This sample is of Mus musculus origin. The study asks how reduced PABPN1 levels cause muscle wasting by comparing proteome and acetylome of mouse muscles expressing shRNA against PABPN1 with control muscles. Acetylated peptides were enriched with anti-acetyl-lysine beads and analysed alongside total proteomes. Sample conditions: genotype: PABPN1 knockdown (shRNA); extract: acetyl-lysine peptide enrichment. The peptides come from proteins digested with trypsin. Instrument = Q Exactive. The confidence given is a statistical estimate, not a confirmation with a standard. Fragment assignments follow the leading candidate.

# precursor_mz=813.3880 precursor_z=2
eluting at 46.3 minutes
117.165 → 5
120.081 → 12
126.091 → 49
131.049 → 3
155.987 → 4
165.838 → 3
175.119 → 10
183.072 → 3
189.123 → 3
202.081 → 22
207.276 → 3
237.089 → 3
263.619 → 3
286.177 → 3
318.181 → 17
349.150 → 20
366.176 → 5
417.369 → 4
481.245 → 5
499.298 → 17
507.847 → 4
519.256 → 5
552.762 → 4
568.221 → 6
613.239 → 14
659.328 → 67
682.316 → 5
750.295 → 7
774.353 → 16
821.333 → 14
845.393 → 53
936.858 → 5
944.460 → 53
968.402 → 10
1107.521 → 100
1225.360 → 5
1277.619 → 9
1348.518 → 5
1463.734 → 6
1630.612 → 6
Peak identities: imm F at 120.081; imm K(ac)-NH3 at 126.091; y1 at 175.119; b2 at 202.081; internal FK(ac) at 318.181; b3 at 349.150; internal FK(ac)Y at 481.245; y4 at 499.298; b4 at 519.256; y5 at 659.328; b5 at 682.316; y6 at 774.353; y7 at 845.393; y8 at 944.460; y9 at 1107.521; y10 at 1277.619
Assignment: SNFK(ac)YVADC(cam)PINR
How sure: 99%
Formula: C71H108N20O22S
Precursor mass error: -3.3 ppm
Cleavages seen: 9 of 12
Precursor neutral mass: 1624.761 Da
Order not shown by the fragments: S1-N2, P10-N12